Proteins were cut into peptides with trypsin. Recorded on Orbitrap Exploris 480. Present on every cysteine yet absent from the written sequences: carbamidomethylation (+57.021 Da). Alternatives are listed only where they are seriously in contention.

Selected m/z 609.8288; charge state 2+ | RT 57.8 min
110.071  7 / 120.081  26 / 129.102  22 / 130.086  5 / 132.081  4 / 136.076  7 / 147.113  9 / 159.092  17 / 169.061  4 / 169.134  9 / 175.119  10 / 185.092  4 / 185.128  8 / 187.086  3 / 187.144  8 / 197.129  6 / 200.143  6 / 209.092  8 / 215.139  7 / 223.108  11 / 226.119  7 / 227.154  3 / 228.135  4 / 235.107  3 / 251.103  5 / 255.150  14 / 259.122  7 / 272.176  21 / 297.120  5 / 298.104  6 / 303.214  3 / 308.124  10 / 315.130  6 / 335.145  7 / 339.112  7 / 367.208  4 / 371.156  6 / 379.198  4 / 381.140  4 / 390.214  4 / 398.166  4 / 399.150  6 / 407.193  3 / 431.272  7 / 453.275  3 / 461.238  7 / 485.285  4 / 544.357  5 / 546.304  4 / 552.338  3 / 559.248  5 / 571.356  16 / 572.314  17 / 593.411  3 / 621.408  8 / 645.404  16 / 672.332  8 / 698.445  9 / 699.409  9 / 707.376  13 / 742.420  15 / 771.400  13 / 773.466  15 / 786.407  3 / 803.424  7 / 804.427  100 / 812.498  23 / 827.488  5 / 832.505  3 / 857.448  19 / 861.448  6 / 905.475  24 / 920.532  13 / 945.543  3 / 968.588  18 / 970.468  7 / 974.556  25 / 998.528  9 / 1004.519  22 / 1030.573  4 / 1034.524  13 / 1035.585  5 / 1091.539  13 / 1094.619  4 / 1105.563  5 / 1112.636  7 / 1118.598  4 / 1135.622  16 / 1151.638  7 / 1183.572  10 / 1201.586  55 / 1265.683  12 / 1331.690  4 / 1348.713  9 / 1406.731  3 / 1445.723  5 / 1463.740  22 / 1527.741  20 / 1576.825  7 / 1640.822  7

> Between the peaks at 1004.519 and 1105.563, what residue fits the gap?
Observed 101.044, residue mass 101.048, matched to threonine (T).

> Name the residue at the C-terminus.
R (arginine).

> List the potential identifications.
* LTFDGITAQPR (firm, 99%)

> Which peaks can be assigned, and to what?
F immonium = 120.081, y1 = 175.119, a2 = 187.144, b2-H2O = 197.129, b2 = 215.139, y5 = 572.314, y7 = 742.420, y8 = 857.448, y9 = 1004.519, y10 = 1105.563
Probable second peptide in the scan: WLGGM(ox)MTNFQTIQKR [z=3] - y2 = 303.214, y3 = 431.272, y4 = 544.357, y5 = 645.404, y6 = 773.466, y7 = 920.532, y9 = 1135.622, y13 = 1527.741, y14 = 1640.822